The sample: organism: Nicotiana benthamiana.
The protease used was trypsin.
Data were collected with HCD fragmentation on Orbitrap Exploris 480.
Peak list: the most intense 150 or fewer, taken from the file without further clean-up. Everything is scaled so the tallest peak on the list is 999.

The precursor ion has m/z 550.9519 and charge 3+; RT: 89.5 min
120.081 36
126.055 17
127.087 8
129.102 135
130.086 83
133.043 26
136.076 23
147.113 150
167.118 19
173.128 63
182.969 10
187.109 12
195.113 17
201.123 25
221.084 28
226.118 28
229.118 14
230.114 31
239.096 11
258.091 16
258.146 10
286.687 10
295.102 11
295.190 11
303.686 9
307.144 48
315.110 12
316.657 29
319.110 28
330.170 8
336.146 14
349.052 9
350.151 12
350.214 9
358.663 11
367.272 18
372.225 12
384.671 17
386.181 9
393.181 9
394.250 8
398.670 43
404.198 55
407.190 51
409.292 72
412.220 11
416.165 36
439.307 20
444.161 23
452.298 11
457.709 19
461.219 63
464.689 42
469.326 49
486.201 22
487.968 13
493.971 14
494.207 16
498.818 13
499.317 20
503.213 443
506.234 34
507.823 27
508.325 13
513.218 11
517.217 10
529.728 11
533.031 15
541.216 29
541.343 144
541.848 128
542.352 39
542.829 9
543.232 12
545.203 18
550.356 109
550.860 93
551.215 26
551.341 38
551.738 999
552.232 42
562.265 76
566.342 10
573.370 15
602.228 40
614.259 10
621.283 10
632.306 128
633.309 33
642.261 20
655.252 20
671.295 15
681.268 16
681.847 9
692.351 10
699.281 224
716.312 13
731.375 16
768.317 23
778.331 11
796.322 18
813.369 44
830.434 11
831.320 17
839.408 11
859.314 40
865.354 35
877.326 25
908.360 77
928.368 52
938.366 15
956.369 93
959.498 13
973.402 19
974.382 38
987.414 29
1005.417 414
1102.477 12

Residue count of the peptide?
Number of residues: 14.

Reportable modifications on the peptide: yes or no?
No, nothing to report.

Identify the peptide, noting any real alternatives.
* SITQYVEVVPQMEK - near certain, 99%

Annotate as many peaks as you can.
147.11 = y1; 407.19 = y3; 632.31 = y5; 316.66 = y5++; 731.38 = y6; 830.43 = y7; 959.50 = y8; 201.12 = b2; 692.35 = b6; 129.10 = y1-H2O; 130.09 = y1-NH3; 258.15 = y2-H2O; 412.22 = b4-H2O; 173.13 = a2; 136.08 = Y immonium; 633.31 = y5 isotope